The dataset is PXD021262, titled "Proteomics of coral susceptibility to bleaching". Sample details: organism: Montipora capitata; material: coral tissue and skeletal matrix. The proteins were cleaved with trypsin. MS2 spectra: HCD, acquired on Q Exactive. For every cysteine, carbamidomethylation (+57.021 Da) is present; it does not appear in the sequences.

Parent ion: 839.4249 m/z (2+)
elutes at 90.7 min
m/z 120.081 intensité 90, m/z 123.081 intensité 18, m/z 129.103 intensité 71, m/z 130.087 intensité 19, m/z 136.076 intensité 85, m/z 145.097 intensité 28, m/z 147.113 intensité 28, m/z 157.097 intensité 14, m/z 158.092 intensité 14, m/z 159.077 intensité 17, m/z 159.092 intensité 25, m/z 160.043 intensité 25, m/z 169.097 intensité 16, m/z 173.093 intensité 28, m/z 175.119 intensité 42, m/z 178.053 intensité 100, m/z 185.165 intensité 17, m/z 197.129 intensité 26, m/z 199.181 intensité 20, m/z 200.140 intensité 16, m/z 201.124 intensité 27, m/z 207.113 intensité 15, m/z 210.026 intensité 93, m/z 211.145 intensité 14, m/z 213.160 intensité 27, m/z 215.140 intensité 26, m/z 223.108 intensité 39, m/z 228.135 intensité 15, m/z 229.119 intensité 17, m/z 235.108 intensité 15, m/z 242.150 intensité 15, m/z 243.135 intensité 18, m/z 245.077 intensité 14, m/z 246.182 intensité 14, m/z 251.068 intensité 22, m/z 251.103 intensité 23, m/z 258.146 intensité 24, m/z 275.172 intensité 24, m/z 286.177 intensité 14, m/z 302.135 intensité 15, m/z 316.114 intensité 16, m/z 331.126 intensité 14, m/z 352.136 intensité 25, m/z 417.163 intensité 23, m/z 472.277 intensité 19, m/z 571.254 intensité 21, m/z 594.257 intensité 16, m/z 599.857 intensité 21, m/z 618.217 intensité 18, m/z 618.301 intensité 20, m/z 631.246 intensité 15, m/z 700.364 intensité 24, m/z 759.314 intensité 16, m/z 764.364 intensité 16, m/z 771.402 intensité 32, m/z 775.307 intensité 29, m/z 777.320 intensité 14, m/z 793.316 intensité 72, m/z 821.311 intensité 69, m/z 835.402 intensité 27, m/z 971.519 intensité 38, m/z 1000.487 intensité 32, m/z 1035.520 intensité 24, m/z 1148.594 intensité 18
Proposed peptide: TAEDLLSLAGLM[Oxidation]GDQK
Conf.: 99%
Chemical formula: C70H120N18O27S
Matched intensity: 25%
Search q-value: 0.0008
Precursor neutral mass: 1676.835 Da
Peak assignments:
m/z 120.081 intensité 90 ?, m/z 123.081 intensité 18 ?, m/z 129.103 intensité 71 y1-H2O+, m/z 130.087 intensité 19 y1-NH3+, m/z 136.076 intensité 85 ?, m/z 145.097 intensité 28 a2+, m/z 147.113 intensité 28 y1+, m/z 157.097 intensité 14 ?, m/z 158.092 intensité 14 ?, m/z 159.077 intensité 17 ?, m/z 159.092 intensité 25 ?, m/z 160.043 intensité 25 ?, m/z 169.097 intensité 16 ?, m/z 173.093 intensité 28 b2+, m/z 175.119 intensité 42 ?, m/z 178.053 intensité 100 ?, m/z 185.165 intensité 17 ?, m/z 197.129 intensité 26 ?, m/z 199.181 intensité 20 ?, m/z 200.140 intensité 16 ?, m/z 201.124 intensité 27 ?, m/z 207.113 intensité 15 ?, m/z 210.026 intensité 93 ?, m/z 211.145 intensité 14 ?, m/z 213.160 intensité 27 ?, m/z 215.140 intensité 26 ?, m/z 223.108 intensité 39 ?, m/z 228.135 intensité 15 ?, m/z 229.119 intensité 17 ?, m/z 235.108 intensité 15 ?, m/z 242.150 intensité 15 ?, m/z 243.135 intensité 18 ?, m/z 245.077 intensité 14 ?, m/z 246.182 intensité 14 ?, m/z 251.068 intensité 22 ?, m/z 251.103 intensité 23 ?, m/z 258.146 intensité 24 y2-NH3+, m/z 275.172 intensité 24 y2+, m/z 286.177 intensité 14 ?, m/z 302.135 intensité 15 b3+, m/z 316.114 intensité 16 ?, m/z 331.126 intensité 14 ?, m/z 352.136 intensité 25 ?, m/z 417.163 intensité 23 b4+, m/z 472.277 intensité 19 ?, m/z 571.254 intensité 21 ?, m/z 594.257 intensité 16 y5+, m/z 599.857 intensité 21 ?, m/z 618.217 intensité 18 ?, m/z 618.301 intensité 20 ?, m/z 631.246 intensité 15 ?, m/z 700.364 intensité 24 y7-CH4SO+, m/z 759.314 intensité 16 ?, m/z 764.364 intensité 16 y7+, m/z 771.402 intensité 32 y8-CH4SO+, m/z 775.307 intensité 29 ?, m/z 777.320 intensité 14 ?, m/z 793.316 intensité 72 ?, m/z 821.311 intensité 69 ?, m/z 835.402 intensité 27 y8+, m/z 971.519 intensité 38 y10-CH4SO+, m/z 1000.487 intensité 32 ?, m/z 1035.520 intensité 24 y10+, m/z 1148.594 intensité 18 y11+